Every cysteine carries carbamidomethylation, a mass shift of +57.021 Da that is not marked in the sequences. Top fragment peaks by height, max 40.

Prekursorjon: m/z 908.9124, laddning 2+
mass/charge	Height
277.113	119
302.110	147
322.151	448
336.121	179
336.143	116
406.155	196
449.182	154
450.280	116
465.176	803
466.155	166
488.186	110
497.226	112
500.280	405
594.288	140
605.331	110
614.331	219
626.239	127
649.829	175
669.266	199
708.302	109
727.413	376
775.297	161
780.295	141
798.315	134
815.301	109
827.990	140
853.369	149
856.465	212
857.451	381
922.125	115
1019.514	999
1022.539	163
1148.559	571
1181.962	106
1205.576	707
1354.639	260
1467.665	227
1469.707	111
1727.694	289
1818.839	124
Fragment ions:
322.151	a2
449.182	int(WDF)
465.176	b3
500.280	y4
594.288	y10-18(2+)
614.331	y5
669.266	b5
727.413	y6
780.295	b6-18
798.315	b6
856.465	y7
1019.514	y8
1148.559	y9
1205.576	y10
1467.665	y12
Peptide call: YWDFGEYELNPEVR (prob. 0.99)
Mods: none
Chemical formula: C85H113N19O26
Monoisotopic mass: 1815.8104 Da
Precursor mass error: -0.1 ppm
Intensity explained: 60%
Species: Mus musculus
Neutral mass: 1815.810 Da
Cleavage: one end was not made by the enzyme

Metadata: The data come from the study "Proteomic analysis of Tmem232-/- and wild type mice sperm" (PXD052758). Species sampled: Mus musculus. Sample details: material: sperm from caudal epididymis; time: 8 weeks old; multiplexed genotypes: Tmem232 knockout and wild type. Proteolysis was carried out with trypsin. The instrument used was timsTOF Pro. Note that fragments of known charge are reported as if singly charged.